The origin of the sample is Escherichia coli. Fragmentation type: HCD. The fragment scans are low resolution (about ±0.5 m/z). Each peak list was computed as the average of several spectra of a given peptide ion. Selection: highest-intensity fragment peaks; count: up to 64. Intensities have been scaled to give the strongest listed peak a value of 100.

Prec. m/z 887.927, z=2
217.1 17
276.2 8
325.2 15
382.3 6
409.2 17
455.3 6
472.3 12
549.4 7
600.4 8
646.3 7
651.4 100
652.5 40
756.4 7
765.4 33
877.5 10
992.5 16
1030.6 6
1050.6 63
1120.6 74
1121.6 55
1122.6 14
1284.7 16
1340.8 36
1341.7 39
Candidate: SMNTGYAGVQN[+0.9840]PLFFK, probability 85%; or none of these, probability 15%
Formula: C81H119N19O24S
Theoretical neutral mass: 1773.8396 Da
Matched intensity: 59%
From protein: NAD(P) transhydrogenase subunit beta (pntB, P0AB67)
Residues: 426-441
Order taken from the database: S1-T4, G8-N11, P12-K16
What each peak is:
217.1 17 ?
276.2 8 y2-H2O
325.2 15 ?
382.3 6 ?
409.2 17 ?
455.3 6 ?
472.3 12 ?
549.4 7 ?
600.4 8 ?
646.3 7 ?
651.4 100 y5
652.5 40 y5 M+1
756.4 7 ?
765.4 33 ?
877.5 10 y7-NH3
992.5 16 b10-NH3
1030.6 6 ?
1050.6 63 y9
1120.6 74 ?
1121.6 55 y10
1122.6 14 y10 M+1
1284.7 16 y11
1340.8 36 ?
1341.7 39 y12